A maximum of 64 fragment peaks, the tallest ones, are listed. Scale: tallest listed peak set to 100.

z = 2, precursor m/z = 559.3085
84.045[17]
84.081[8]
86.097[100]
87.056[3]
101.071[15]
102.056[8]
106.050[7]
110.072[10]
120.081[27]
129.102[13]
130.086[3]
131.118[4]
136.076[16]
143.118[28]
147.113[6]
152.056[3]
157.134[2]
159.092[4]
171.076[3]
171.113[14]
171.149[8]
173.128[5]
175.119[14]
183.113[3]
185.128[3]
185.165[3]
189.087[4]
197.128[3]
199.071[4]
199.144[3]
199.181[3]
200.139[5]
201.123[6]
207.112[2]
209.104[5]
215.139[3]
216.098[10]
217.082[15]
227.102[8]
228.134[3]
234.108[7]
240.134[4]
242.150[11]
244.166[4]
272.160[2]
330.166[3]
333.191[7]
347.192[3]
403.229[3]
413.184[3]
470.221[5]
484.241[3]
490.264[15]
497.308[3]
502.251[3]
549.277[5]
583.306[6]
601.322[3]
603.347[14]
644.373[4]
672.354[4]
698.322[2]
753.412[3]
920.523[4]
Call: AVTSEIAVLQS, near certain, 99%
Molecular formula: C48H84N12O18
Calculated mass: 1116.6027 Da
Error: -0.2 ppm
Explained intensity: 56%
Bonds covered: 7 of 10
Source protein: Dolichyl-diphosphooligosaccharide--protein glycosyltransferase subunit 1 (Rpn1, Q91YQ5)
Location: 526-536
Observed mass: 1116.602 Da
Order taken from the database: A1-V2, S4-I6
Ions assigned:
106.050 → y(1)
234.108 → y(2)
347.192 → y(3)
171.113 → b(2)
272.160 → b(3)
601.322 → b(6)
672.354 → b(7)
216.098 → y(2)-H2O
217.082 → y(2)-NH3
330.166 → y(3)-NH3
470.221 → b(5)-H2O
583.306 → b(6)-H2O
753.412 → b(8)-H2O
143.118 → a(2)
244.166 → a(3)
157.134 → int. IA-CO
171.076 → int. TS-H2O
173.128 → int. VT-CO
183.113 → int. VT-H2O
185.128 → int. IA
189.087 → int. TS
201.123 → int. VT
242.150 → int. LQ
84.045 → imm E-H2O
86.097 → imm L/I
101.071 → imm Q
102.056 → imm E

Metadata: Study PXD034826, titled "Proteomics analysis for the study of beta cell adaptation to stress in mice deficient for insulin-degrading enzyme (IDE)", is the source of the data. Organism: Mus musculus. The study asks how deficiency of insulin-degrading enzyme (IDE) affects protein homeostasis and the unfolded protein response in pancreatic beta cells. Islets from three IDE knockout and three wild-type non-obese diabetic (NOD) mice were compared by label-free proteomics, each sample injected three times. Experimental condition: strain: NOD; material: pancreatic islets. Peptides were generated by digestion with trypsin. Mass spectrometer used: timsTOF. Note that fragments of known charge are reported as if singly charged.